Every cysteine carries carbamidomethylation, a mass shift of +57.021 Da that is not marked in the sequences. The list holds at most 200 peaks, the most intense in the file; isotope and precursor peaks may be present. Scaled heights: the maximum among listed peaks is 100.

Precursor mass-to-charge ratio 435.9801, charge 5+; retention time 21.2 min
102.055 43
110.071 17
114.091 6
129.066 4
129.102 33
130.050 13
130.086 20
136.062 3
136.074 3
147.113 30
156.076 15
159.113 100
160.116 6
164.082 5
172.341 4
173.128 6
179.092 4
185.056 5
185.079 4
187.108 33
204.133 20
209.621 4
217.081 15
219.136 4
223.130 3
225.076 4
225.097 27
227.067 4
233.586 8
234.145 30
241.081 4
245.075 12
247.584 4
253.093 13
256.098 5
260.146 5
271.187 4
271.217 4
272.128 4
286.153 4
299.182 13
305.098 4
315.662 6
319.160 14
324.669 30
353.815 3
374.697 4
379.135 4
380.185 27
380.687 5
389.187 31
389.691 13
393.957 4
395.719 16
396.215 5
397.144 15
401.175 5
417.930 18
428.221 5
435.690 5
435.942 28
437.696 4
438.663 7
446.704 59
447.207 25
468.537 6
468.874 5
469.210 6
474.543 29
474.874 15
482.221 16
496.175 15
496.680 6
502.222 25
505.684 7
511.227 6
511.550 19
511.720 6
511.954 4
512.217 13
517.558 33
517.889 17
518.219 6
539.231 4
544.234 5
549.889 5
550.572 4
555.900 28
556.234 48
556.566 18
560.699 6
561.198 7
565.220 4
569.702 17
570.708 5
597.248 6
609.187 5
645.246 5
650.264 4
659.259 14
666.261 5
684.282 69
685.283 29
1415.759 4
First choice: N(+0.98)HSGNDERDEEDEERESK
Probability correct: 99%
Mods: deamidation on N1
Precursor error: +2.6 ppm
Share of listed intensity explained: 50%
Bond coverage: 12 of 17
Precursor neutral mass: 2174.864 Da
Order taken from the database: N1-H2, S3-G4, R8-E10, R15-E16
Fragment ions: 147.113 y1, 234.145 y2, 260.146 y4^2, 324.669 y5^2, 389.187 y6^2, 446.704 y7^2, 511.227 y8^2, 474.543 y11^3, 517.558 y12^3, 555.900 y13^3, 253.093 b2, 397.144 b4, 256.098 b5^2, 129.102 y1-H2O, 130.086 y1-NH3, 315.662 y5-H2O^2, 380.185 y6-H2O^2, 437.696 y7-H2O^2, 502.222 y8-H2O^2, 379.135 b4-H2O, 247.584 b5-NH3^2, 609.187 b6-NH3, 305.098 b6-NH3^2, 569.702 b10-NH3^2, 225.097 a2, 401.175 internal-DER, 544.234 internal-EERE, 102.055 imm(E), 110.071 imm(H), 380.687 y6-H2O^2+i, 389.691 y6^2+i, 447.207 y7^2+i, 474.874 y11^3+i, 517.889 y12^3+i, 518.219 y12^3+2i, 556.234 y13^3+i, 556.566 y13^3+2i

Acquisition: The origin of the sample is Homo sapiens. Conditions of this sample: material: colorectal tissue, microdissected cells (FFPE); clinical group: adenoma. The peptides come from proteins digested with trypsin. Fragmentation was done with HCD.